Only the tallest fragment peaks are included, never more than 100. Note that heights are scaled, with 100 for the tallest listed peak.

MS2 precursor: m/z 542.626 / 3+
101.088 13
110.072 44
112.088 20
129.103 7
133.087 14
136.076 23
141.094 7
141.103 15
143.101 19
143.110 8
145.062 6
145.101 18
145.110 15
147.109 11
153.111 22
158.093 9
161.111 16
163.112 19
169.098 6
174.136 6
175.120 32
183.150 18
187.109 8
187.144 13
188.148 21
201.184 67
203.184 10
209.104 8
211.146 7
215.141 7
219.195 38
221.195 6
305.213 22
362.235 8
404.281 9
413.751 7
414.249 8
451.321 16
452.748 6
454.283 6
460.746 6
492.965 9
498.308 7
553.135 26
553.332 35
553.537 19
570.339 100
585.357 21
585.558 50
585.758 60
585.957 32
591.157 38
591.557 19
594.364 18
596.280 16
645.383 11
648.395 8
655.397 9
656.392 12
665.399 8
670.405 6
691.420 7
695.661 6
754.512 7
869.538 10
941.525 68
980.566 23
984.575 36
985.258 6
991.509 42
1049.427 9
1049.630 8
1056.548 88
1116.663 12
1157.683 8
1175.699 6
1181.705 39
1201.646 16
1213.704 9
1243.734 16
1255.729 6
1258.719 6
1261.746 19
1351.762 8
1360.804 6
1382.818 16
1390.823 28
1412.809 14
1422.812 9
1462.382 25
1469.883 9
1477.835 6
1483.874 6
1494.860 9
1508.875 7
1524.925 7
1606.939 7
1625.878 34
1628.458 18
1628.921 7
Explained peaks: 112.088 is imm R-NH3; 158.093 is y1-NH3; 175.120 is y1; 187.144 is a2; 215.141 is b2; 413.751 is b7++; 414.249 is b7++ isotope; 570.339 is y5; 941.525 is b8; 1056.548 is b9; 1625.878 is parent
Call: LTLARRDDDPLNAR
Match probability: 35%
Other contenders: n/a
Observed mass: 1624.856 Da

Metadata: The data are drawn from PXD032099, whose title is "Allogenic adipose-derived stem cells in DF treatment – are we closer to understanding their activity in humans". The biological material was derived from Homo sapiens. Digest: trypsin. Acquisition was done on Q Exactive. These are deconvoluted peaks, so an ion of higher charge, the precursor included, can appear at its 1+ m/z.